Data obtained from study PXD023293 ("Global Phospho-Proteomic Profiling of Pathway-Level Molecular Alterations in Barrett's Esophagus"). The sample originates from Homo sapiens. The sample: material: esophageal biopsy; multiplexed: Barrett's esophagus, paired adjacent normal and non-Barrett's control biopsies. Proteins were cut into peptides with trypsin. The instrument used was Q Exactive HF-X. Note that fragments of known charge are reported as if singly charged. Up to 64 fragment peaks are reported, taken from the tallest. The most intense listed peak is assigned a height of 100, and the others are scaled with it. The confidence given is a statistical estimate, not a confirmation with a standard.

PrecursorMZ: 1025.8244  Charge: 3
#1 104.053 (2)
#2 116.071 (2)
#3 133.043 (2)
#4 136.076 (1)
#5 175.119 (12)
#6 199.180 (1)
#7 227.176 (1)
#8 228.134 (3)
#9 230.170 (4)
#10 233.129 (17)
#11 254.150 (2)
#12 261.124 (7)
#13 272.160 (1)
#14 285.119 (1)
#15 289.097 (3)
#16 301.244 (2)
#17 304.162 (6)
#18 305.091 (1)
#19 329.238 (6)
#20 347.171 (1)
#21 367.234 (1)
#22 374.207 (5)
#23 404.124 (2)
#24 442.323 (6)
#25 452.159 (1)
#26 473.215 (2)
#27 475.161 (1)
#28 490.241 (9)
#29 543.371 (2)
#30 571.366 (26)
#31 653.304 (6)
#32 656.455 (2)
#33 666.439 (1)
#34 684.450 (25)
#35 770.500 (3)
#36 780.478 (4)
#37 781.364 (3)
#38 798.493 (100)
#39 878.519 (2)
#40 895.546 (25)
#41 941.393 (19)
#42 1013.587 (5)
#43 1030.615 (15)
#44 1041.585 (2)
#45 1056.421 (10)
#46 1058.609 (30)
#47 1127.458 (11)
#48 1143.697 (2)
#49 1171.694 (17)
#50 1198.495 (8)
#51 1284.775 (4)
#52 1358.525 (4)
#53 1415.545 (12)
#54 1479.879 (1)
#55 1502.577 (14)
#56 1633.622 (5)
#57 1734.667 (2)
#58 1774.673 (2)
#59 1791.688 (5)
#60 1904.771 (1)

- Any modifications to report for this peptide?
  Yes, specifically a TMT 6/10/11-plex tag on the N-terminus, carbamidomethylation on C15 and carbamidomethylation on C19.

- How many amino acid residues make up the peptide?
  Residue count: 24.

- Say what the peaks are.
  175.119,y1 +R
304.162,y2 +E
490.241,y3 +W
653.304,y4 +Y
781.364,y5 +Q
941.393,y6 +C(cam)
1056.421,y7 +D
1127.458,y8 +A
1198.495,y9 +A
1358.525,y10 +C(cam)
1415.545,y11 +G
1502.577,y12 +S
1633.622,y13 +M
1734.667,y14 +T
1791.688,y15 +G
1904.771,y16 +L
329.238,b1 +(tmt)-V
442.323,b2 +I
571.366,b3 +E
684.450,b4 +I
798.493,b5 +N
895.546,b6 +P
1058.609,b7 +Y
1171.694,b8 +L
1284.775,b9 +L
473.215,y3-17
1774.673,y15-17
666.439,b4-18
780.478,b5-18
878.519,b6-17
1041.585,b7-17
301.244,a1
543.371,a3
656.455,a4
770.500,a5
1030.615,a7
1143.697,a8
199.180,int(LL-28)
227.176,int(LL)
228.134,int(IN)
233.129,int(PY-28)
254.150,int(LGT-18)
261.124,int(PY)
272.160,int(LGT)
289.097,int(C(cam)Q)
305.091,int(SGC(cam))
374.207,int(PYL)
404.124,int(DC(cam)Q)
452.159,int(C(cam)QY)
475.161,int(ADC(cam)Q)
104.053,M immonium
133.043,C(cam) immonium
136.076,Y immonium
230.170,cleaved tag

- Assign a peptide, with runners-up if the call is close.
    (tmt)-VIEINPYLLGTMSGC(cam)AADC(cam)QYWER - almost certain, 99%

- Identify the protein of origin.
  Proteasome subunit beta type-8 (PSMB8, P28062), residues 106 to 129.

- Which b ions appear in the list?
  b1, b2, b3, b4, b5, b6, b7, b8 and b9.

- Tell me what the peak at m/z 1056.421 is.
  You are looking at y7 at m/z 1056.421, which corresponds to the last 7 residues (DCQYWER), charge 1+.

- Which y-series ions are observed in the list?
  y1, y2, y3, y4, y5, y6, y7, y8, y9, y10, y11, y12, y13, y14, y15 and y16.